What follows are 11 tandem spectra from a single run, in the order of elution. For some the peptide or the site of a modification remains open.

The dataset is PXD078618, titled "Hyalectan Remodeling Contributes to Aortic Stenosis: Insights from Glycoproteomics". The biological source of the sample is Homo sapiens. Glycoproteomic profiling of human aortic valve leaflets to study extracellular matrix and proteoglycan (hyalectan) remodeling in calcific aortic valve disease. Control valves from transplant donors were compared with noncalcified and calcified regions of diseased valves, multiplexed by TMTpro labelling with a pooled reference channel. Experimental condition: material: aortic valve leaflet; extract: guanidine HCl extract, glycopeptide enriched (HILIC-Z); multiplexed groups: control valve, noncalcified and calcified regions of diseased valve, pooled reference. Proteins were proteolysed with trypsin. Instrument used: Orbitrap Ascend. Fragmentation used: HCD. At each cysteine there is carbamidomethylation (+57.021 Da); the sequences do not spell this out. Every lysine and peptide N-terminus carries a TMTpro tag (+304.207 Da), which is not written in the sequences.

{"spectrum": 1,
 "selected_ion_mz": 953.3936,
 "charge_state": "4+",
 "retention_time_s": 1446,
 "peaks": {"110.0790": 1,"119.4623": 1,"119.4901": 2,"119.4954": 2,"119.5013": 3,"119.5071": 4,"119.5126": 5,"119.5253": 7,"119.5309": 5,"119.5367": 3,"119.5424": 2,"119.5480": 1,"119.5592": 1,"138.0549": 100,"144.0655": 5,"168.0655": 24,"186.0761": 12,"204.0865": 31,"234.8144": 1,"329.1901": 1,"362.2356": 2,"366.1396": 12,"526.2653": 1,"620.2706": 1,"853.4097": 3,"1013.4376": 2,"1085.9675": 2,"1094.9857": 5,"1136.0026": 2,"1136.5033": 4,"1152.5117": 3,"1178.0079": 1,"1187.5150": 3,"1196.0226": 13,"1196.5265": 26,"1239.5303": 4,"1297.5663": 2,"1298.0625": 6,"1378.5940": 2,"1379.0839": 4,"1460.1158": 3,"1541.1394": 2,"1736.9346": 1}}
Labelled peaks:
853.4097	y(7)
1013.4376	y(8)
1239.5303	y(10)
620.2706	y(10)++
362.2356	b(1)
138.0549	HexNAc fragment
144.0655	HexNAc fragment
168.0655	HexNAc-2H2O
186.0761	HexNAc-H2O
204.0865	HexNAc
366.1396	HexHexNAc
1196.0226	Y1++
1297.5663	Y2++
1378.5940	Y3++
1196.5265	Y1++ 13C
1379.0839	Y3++ 13C
Peptide matches:
  GPN[+1622.5816]CSEPECPGNCHLR - 90%
Backbone bonds with an ion: 4 of 15
Protein match: Tenascin (TNC, P24821)

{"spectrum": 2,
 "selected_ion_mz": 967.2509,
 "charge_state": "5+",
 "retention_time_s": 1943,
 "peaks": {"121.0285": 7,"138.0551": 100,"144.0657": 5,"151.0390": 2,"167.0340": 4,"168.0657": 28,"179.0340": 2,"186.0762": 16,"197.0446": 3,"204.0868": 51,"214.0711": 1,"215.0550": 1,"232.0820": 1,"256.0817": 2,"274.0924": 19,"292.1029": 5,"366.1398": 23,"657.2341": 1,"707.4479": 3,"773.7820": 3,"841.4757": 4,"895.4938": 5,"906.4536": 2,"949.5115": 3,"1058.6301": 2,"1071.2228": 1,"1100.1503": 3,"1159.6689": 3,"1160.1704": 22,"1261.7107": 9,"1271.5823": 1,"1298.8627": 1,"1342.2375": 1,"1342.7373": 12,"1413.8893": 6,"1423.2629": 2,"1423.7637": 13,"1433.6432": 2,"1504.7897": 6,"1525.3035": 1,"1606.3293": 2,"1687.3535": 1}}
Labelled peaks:
1298.8627	b(3)
1413.8893	b(4)
707.4479	b(4)++
138.0551	HexNAc fragment
144.0657	HexNAc fragment
168.0657	HexNAc-2H2O
186.0762	HexNAc-H2O
204.0868	HexNAc
274.0924	NeuAc-H2O
292.1029	NeuAc
366.1398	HexHexNAc
657.2341	HexHexNAcNeuAc
773.7820	Y1+++
841.4757	Y2+++
895.4938	Y3+++
949.5115	Y4+++
1058.6301	Y0++
1160.1704	Y1++
1261.7107	Y2++
1342.7373	Y3++
1423.7637	Y4++
1504.7897	Y5++
Peptide matches:
  KKEDALNETR, glycosylated (about 2716 Da of glycan, composition uncertain) - 90%

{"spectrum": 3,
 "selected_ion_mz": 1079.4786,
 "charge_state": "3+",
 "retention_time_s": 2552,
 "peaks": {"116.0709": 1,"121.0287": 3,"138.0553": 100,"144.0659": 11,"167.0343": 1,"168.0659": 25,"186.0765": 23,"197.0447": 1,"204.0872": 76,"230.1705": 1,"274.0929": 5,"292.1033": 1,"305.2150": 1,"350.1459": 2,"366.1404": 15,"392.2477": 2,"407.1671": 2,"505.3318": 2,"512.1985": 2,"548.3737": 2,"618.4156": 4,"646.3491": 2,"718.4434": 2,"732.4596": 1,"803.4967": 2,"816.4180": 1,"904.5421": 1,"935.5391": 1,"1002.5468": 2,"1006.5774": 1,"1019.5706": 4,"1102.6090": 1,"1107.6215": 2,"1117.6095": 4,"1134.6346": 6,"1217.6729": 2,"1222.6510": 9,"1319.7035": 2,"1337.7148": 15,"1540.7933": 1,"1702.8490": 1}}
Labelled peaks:
116.0709	y(1)
392.2477	b(1)
505.3318	b(2)
618.4156	b(3)
732.4596	b(4)
803.4967	b(5)
904.5421	b(6)
1019.5706	b(7)
1002.5468	b(7)-NH3
138.0553	HexNAc fragment
144.0659	HexNAc fragment
168.0659	HexNAc-2H2O
186.0765	HexNAc-H2O
204.0872	HexNAc
366.1404	HexHexNAc
512.1985	HexHexNAcFuc
1134.6346	Y0
1337.7148	Y1
1540.7933	Y2
1702.8490	Y3
305.2150	cleaved tag
Peptide matches:
  SIINATDP, glycosylated (about 2102 Da of glycan, composition uncertain) - 90%

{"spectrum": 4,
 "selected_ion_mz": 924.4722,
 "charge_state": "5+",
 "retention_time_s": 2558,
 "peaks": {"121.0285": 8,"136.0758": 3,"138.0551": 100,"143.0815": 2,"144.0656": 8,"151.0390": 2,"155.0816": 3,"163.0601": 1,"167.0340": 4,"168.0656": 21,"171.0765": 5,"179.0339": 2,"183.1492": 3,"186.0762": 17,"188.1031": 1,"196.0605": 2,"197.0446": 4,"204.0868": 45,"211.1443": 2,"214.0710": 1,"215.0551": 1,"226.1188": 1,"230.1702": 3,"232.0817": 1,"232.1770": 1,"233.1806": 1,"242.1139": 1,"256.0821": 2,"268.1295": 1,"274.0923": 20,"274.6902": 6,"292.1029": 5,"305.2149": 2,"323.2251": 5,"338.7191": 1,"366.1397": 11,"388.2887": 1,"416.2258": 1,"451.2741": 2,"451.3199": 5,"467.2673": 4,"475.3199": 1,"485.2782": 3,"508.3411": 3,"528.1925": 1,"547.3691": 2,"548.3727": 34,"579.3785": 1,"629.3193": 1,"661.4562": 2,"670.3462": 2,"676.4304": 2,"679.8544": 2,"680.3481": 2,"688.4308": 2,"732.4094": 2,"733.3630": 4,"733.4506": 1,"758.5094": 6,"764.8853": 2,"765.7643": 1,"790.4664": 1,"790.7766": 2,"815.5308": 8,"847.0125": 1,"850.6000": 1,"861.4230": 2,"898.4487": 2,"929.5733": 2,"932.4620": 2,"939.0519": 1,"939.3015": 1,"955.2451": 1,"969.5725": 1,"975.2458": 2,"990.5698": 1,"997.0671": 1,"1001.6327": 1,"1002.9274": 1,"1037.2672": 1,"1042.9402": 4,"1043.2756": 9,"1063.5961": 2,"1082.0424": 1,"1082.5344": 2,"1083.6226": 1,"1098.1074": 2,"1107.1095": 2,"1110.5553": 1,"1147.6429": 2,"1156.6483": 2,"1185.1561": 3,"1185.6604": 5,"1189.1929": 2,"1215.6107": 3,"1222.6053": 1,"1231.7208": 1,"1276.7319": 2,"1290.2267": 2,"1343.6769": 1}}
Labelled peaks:
451.3199	y(1)
548.3727	y(2)
274.6902	y(2)++
661.4562	y(3)
758.5094	y(4)
815.5308	y(5)
1001.6327	y(7)
1231.7208	y(9)
850.6000	b(2)
676.4304	b(6)++
733.4506	b(7)++
790.4664	b(8)++
847.0125	b(9)++
1083.6226	b(14)++
997.0671	b(12)-NH3++
138.0551	HexNAc fragment
144.0656	HexNAc fragment
168.0656	HexNAc-2H2O
186.0762	HexNAc-H2O
204.0868	HexNAc
274.0923	NeuAc-H2O
292.1029	NeuAc
366.1397	HexHexNAc
528.1925	Hex2HexNAc
975.2458	Y0+++
1042.9402	Y1+++
155.0816	int GP
183.1492	int PL-CO
211.1443	int PL
305.2149	cleaved tag
1043.2756	Y1+++ 13C
Peptide matches:
  KLHINHNNLTESVGPLPK with an N-glycan of about 1695 Da, composition not settled - 90%

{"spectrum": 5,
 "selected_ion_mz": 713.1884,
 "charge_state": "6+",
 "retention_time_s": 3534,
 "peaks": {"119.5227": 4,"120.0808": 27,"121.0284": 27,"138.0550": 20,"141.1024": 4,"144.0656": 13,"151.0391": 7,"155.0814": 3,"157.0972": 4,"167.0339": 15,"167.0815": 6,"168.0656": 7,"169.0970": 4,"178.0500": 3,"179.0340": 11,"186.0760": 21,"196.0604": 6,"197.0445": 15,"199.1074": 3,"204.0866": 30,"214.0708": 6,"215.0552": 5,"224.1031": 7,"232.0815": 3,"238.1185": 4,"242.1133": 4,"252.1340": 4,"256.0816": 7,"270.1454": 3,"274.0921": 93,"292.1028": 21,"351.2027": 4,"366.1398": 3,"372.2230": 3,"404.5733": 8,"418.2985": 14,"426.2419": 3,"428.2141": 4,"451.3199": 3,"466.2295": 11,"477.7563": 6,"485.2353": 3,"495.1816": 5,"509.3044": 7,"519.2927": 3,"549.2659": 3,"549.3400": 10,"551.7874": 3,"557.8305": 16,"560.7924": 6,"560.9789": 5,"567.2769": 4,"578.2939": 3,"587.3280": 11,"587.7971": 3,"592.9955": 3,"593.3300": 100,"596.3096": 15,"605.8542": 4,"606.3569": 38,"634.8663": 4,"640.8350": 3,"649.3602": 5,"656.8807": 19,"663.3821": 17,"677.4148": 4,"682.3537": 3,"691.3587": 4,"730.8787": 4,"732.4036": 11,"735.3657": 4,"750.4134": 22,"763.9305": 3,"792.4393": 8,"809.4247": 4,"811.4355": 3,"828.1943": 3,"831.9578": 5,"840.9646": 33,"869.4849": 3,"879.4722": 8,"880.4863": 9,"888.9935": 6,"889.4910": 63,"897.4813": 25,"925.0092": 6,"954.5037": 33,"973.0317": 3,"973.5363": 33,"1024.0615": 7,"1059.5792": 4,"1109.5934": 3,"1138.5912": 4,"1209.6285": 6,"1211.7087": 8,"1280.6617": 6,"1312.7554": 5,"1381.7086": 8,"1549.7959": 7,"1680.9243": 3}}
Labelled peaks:
451.3199	y(1)
677.4148	y(3)
509.3044	y(6)++
557.8305	y(7)++
372.2230	y(7)+++
1211.7087	y(8)
606.3569	y(8)++
404.5733	y(8)+++
1312.7554	y(9)
656.8807	y(9)++
763.9305	y(11)++
792.4393	y(12)++
1680.9243	y(13)
840.9646	y(13)++
560.9789	y(13)+++
889.4910	y(14)++
593.3300	y(14)+++
925.0092	y(15)++
973.5363	y(16)++
649.3602	y(16)+++
1024.0615	y(17)++
1059.5792	y(18)++
418.2985	b(1)
549.3400	b(2)
663.3821	b(3)
750.4134	b(4)
897.4813	b(5)
954.5037	b(6)
1138.5912	b(8)
1209.6285	b(9)
1280.6617	b(10)
1381.7086	b(11)
1549.7959	b(13)
831.9578	y(13)-H2O++
880.4863	y(14)-H2O++
732.4036	b(4)-H2O
879.4722	b(5)-H2O
869.4849	a(5)
138.0550	HexNAc fragment
144.0656	HexNAc fragment
168.0656	HexNAc-2H2O
186.0760	HexNAc-H2O
204.0866	HexNAc
274.0921	NeuAc-H2O
292.1028	NeuAc
366.1398	HexHexNAc
1109.5934	Y0+++
141.1024	int PA-CO
155.0814	int GP
157.0972	int GV
169.0970	int PA
199.1074	int TP
224.1031	int GPS-H2O
242.1133	int GPS
252.1340	int PPG
270.1454	int ATP
351.2027	int PPGV
428.2141	int PSAAT
466.2295	int PPGVD
519.2927	int PAPPGV
567.2769	int PPGVDT
120.0808	Imm-F
Peptide matches:
  IMNSFGPSAATPAPPGVDTPPPSRPEK with O-linked sugar of composition HexNAc1Hex1NeuAc2 (+947.323 Da) (unlocalised) - 90%

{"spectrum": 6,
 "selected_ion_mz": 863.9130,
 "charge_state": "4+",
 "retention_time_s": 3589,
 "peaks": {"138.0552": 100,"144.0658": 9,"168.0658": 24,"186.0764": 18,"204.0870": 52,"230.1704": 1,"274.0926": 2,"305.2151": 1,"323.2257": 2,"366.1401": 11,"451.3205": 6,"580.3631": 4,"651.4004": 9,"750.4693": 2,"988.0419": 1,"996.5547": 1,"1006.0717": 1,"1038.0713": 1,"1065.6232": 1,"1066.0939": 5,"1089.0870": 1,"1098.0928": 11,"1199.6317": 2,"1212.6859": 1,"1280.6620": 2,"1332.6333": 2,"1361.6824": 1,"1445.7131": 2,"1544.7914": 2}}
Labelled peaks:
451.3205	y(1)
580.3631	y(2)
651.4004	y(3)
750.4693	y(4)
1212.6859	y(8)
138.0552	HexNAc fragment
144.0658	HexNAc fragment
168.0658	HexNAc-2H2O
186.0764	HexNAc-H2O
204.0870	HexNAc
366.1401	HexHexNAc
996.5547	Y0++
1098.0928	Y1++
1199.6317	Y2++
1280.6620	Y3++
1361.6824	Y4++
305.2151	cleaved tag
Peptide matches:
  N[+1460.5288]M[+15.9949]TLFSDLVAEK - 90%
Backbone bonds with an ion: 5 of 11
Protein match: Collagen alpha-2(VI) chain (COL6A2, P12110)

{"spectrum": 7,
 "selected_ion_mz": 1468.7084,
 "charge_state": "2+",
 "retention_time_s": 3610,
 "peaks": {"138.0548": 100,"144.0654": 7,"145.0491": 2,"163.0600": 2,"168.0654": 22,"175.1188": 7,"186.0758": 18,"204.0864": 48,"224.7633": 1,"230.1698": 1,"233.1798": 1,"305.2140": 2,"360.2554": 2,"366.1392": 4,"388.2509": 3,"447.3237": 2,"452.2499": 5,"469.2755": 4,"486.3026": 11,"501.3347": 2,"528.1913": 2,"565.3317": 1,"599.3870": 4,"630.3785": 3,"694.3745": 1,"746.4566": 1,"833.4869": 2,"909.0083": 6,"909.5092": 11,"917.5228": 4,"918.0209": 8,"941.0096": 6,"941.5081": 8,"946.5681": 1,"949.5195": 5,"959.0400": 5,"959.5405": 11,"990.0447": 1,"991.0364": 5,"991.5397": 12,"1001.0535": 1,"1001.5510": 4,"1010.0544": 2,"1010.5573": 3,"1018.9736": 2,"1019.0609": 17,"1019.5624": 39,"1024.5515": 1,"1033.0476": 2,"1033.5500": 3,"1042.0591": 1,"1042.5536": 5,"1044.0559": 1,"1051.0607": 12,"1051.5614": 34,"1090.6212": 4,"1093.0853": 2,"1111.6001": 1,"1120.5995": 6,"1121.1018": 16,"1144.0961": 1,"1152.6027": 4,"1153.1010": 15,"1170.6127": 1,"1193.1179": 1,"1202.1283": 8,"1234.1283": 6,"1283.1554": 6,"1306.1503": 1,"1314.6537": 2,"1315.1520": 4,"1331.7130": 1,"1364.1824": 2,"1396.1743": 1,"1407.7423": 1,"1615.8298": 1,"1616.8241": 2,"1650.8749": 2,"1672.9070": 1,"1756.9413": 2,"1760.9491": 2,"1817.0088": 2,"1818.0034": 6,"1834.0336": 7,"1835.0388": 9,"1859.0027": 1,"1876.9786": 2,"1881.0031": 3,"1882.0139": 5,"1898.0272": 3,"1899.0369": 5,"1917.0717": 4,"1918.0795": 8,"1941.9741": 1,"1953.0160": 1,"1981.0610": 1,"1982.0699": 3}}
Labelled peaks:
175.1188	y(1)
486.3026	y(4)
599.3870	y(5)
746.4566	y(6)
833.4869	y(7)
946.5681	y(8)
1090.6212	y(10)
452.2499	b(1)
565.3317	b(2)
694.3745	b(3)
469.2755	y(4)-NH3
501.3347	b(2)-CH4SO
630.3785	b(3)-CH4SO
1001.5510	b(7)-CH4SO
138.0548	HexNAc fragment
144.0654	HexNAc fragment
168.0654	HexNAc-2H2O
186.0758	HexNAc-H2O
204.0864	HexNAc
366.1392	HexHexNAc
528.1913	Hex2HexNAc
949.5195	Y0++
1051.0607	Y1++
1314.6537	Y4++
1898.0272	Y0
305.2140	cleaved tag
1315.1520	Y4++ 13C
1899.0369	Y0 13C
Peptide matches:
  M[+15.9949]IENGSLSFLPTLR carrying about 1038 Da of N-glycan of unsettled composition - 90%

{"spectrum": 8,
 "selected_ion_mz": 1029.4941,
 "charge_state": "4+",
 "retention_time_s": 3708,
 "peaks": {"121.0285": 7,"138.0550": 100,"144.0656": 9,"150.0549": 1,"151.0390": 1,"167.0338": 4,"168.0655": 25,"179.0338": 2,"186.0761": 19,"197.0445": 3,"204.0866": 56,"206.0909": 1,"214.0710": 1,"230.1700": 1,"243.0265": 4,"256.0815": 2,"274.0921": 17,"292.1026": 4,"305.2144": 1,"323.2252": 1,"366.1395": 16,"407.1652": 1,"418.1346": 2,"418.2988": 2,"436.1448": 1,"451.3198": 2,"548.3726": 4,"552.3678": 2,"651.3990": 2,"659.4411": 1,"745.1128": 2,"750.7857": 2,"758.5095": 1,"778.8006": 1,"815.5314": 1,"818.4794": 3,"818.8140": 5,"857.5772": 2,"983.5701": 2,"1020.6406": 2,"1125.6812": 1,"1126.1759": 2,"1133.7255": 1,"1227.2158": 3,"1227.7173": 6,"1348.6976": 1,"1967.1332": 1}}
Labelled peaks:
451.3198	y(1)
552.3678	y(2)
418.2988	b(1)
659.4411	b(3)
758.5095	b(4)
857.5772	b(5)
1020.6406	b(6)
1133.7255	b(7)
138.0550	HexNAc fragment
144.0656	HexNAc fragment
168.0655	HexNAc-2H2O
186.0761	HexNAc-H2O
204.0866	HexNAc
366.1395	HexHexNAc
750.7857	Y0+++
818.4794	Y1+++
1125.6812	Y0++
1227.2158	Y1++
305.2144	cleaved tag
818.8140	Y1+++ 13C
1126.1759	Y0++ 13C
1227.7173	Y1++ 13C
Peptide matches:
  LLQVVYLHSNNITK with an N-glycan of about 1865 Da, composition not settled - 90%

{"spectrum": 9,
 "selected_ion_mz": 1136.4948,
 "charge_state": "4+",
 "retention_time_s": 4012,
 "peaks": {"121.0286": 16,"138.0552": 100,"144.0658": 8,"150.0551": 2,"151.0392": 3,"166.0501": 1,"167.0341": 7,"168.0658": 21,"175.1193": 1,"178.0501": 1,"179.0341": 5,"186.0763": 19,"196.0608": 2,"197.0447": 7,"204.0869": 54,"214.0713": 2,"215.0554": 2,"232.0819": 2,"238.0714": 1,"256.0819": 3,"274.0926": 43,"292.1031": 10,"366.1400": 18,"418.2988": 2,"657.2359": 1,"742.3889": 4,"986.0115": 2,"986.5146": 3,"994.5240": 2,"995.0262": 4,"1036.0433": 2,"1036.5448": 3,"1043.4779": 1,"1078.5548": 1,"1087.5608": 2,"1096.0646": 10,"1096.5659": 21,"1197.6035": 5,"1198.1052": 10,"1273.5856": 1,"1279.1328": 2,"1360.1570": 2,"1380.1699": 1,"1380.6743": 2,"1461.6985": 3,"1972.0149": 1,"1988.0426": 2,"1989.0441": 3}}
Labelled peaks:
175.1193	y(1)
742.3889	y(5)
1043.4779	y(8)
418.2988	b(1)
138.0552	HexNAc fragment
144.0658	HexNAc fragment
168.0658	HexNAc-2H2O
186.0763	HexNAc-H2O
204.0869	HexNAc
274.0926	NeuAc-H2O
292.1031	NeuAc
366.1400	HexHexNAc
657.2359	HexHexNAcNeuAc
994.5240	Y0++
1096.0646	Y1++
1197.6035	Y2++
1988.0426	Y0
995.0262	Y0++ 13C
1096.5659	Y1++ 13C
1198.1052	Y2++ 13C
1989.0441	Y0 13C
Peptide matches:
  LANLTQGEDQYYLR with an N-glycan of about 2555 Da, composition not settled - 90%

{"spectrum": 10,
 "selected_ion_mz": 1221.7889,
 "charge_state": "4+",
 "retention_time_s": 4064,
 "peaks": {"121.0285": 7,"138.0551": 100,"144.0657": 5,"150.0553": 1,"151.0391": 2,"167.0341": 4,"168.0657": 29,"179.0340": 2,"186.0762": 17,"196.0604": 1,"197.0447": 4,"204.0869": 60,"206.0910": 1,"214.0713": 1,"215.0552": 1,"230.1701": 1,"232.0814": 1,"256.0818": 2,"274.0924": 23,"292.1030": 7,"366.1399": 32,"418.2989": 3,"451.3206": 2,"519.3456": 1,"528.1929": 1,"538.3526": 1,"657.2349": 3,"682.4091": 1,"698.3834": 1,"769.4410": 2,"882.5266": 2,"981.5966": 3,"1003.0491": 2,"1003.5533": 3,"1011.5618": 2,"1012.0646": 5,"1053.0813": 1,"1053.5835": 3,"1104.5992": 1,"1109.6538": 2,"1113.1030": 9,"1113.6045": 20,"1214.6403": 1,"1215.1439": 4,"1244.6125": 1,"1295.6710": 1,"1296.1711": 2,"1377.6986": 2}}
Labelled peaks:
451.3206	y(1)
538.3526	y(2)
698.3834	y(3)
418.2989	b(1)
519.3456	b(2)
682.4091	b(3)
769.4410	b(4)
882.5266	b(5)
981.5966	b(6)
1109.6538	b(7)
138.0551	HexNAc fragment
144.0657	HexNAc fragment
168.0657	HexNAc-2H2O
186.0762	HexNAc-H2O
204.0869	HexNAc
274.0924	NeuAc-H2O
292.1030	NeuAc
366.1399	HexHexNAc
528.1929	Hex2HexNAc
657.2349	HexHexNAcNeuAc
1011.5618	Y0++
1113.1030	Y1++
1214.6403	Y2++
1295.6710	Y3++
1012.0646	Y0++ 13C
1113.6045	Y1++ 13C
1215.1439	Y2++ 13C
1296.1711	Y3++ 13C
Peptide matches:
  ITYSIVQTN[+2861.0001]CSK with an M+1 precursor - 90%
Backbone bonds with an ion: 10 of 11
Protein match: Kininogen-1 (KNG1, P01042)

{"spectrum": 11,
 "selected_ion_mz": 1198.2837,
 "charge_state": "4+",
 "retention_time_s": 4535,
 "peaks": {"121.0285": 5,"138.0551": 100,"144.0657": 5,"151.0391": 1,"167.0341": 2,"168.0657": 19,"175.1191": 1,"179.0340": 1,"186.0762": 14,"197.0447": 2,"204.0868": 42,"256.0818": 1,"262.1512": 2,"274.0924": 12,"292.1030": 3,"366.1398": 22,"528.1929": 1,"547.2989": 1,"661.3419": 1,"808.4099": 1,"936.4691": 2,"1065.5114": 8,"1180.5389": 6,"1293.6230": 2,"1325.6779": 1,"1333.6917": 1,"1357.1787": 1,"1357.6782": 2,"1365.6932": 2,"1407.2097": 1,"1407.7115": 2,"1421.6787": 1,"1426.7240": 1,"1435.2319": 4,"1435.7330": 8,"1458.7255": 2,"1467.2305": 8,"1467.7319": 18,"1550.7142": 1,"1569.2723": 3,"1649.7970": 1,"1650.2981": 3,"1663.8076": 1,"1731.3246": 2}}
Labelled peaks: nothing assigned
Peptide matches: not identified